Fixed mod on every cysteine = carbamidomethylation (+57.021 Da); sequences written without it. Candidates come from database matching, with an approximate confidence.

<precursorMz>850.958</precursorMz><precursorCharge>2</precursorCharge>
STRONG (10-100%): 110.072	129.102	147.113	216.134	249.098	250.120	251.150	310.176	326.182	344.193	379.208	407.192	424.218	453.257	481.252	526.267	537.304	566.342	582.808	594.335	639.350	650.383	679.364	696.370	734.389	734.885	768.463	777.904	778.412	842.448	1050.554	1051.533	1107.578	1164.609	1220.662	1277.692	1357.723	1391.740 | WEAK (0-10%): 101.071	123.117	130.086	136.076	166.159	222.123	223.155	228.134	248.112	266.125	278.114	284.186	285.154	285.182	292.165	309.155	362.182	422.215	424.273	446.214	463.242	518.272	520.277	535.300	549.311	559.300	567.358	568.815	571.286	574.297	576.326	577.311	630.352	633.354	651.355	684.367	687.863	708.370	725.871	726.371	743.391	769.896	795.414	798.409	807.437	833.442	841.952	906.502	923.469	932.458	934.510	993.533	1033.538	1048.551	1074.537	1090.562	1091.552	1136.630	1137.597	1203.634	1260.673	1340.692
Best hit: SKQHLGGSQQLLNYK (99%)
PTMs: none
Formula: C74H121N23O23
Intensity explained: 82%
Protein: Semenogelin-2 (SEMG2, Q02383)
Taxon: Homo sapiens
Measured neutral mass: 1699.901 Da
Explained peaks:
m/z 101.071: imm. Q
m/z 110.072: imm. H
m/z 129.102: y1-H2O+
m/z 130.086: y1-NH3+
m/z 136.076: imm. Y
m/z 147.113: y1+
m/z 216.134: b2+
m/z 223.155: int HL-CO
m/z 228.134: int LN
m/z 250.120: int NY-CO
m/z 251.150: int HL
m/z 266.125: int QH
m/z 278.114: int NY
m/z 292.165: y2-H2O+
m/z 310.176: y2+
m/z 326.182: b3-H2O+
m/z 344.193: b3+
m/z 379.208: int QHL
m/z 407.192: y3-NH3+
m/z 424.218: y3+
m/z 453.257: a4+
m/z 463.242: b4-H2O+
m/z 481.252: b4+
m/z 520.277: y4-NH3+
m/z 526.267: b10++
m/z 537.304: y4+
m/z 566.342: a5+
m/z 574.297: b11-NH3++
m/z 576.326: b5-H2O+
m/z 577.311: b5-NH3+
m/z 582.808: b11++
m/z 594.335: b5+
m/z 630.352: b12-H2O++
m/z 639.350: b12++
m/z 650.383: y5+
m/z 651.355: b6+
m/z 679.364: y12++
m/z 687.863: b13-NH3++
m/z 696.370: b13++
m/z 708.370: b7+
m/z 734.389: y13-H2O++
m/z 734.885: y13-NH3++
m/z 743.391: y13++
m/z 777.904: b14++
m/z 778.412: b14++ 13C
m/z 795.414: b8+
m/z 807.437: y14++
m/z 841.952: precursor-H2O++
m/z 842.448: precursor-NH3++
m/z 906.502: y7+
m/z 923.469: b9+
m/z 993.533: y8+
m/z 1050.554: y9+
m/z 1051.533: b10+
m/z 1090.562: y10-NH3+
m/z 1107.578: y10+
m/z 1164.609: b11+
m/z 1203.634: y11-NH3+
m/z 1220.662: y11+
m/z 1260.673: b12-NH3+
m/z 1277.692: b12+
m/z 1340.692: y12-NH3+
m/z 1357.723: y12+
m/z 1391.740: b13+

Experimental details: Species: Homo sapiens. Experimental condition: material: ejaculated spermatozoa. Proteolysis was carried out with trypsin. Frag. method: HCD.